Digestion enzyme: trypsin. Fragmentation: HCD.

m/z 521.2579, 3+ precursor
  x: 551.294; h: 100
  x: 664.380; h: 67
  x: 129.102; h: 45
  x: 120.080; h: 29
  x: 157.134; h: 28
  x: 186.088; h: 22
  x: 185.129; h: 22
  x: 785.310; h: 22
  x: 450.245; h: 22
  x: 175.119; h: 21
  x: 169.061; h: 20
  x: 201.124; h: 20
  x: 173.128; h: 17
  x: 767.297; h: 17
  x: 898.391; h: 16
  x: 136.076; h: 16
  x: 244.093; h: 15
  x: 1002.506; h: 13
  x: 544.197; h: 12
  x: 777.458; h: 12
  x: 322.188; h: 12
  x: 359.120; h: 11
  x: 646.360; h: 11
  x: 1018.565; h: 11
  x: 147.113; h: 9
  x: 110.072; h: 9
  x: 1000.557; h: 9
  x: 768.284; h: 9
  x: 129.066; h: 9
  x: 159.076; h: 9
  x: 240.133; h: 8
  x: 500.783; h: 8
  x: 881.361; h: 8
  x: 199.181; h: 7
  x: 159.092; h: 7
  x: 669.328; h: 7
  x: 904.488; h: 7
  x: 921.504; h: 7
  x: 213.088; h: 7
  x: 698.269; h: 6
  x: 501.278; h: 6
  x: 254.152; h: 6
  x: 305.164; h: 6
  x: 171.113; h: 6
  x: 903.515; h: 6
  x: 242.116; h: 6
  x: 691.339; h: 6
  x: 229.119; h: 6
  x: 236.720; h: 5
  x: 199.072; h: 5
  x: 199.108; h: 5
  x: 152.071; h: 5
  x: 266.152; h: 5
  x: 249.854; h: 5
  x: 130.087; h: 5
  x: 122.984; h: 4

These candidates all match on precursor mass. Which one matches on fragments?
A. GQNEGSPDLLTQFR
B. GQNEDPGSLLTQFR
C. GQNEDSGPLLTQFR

GQNEDPGSLLTQFR, listed as B. Totals of matched b and y ions: 9 for A, 13 for B and 11 for C.

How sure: firm
Marked peaks: 120.080 [immonium F], 169.061 [b2-NH3], 173.128 [internal SL-CO], 175.119 [y1], 186.088 [b2], 201.124 [internal SL], 213.088 [internal DP], 242.116 [internal PGS], 244.093 [internal NE], 305.164 [y2-NH3], 322.188 [y2], 359.120 [internal NED], 450.245 [y3], 500.783 [y9-H2O++], 501.278 [y9-NH3++], 544.197 [b5], 551.294 [y4], 646.360 [y5-H2O], 664.380 [y5], 698.269 [b7], 767.297 [b8-H2O], 768.284 [b8-NH3], 777.458 [y6], 785.310 [b8], 881.361 [b9-NH3], 898.391 [b9], 903.515 [y8-H2O], 904.488 [y8-NH3], 921.504 [y8], 1000.557 [y9-H2O], 1018.565 [y9]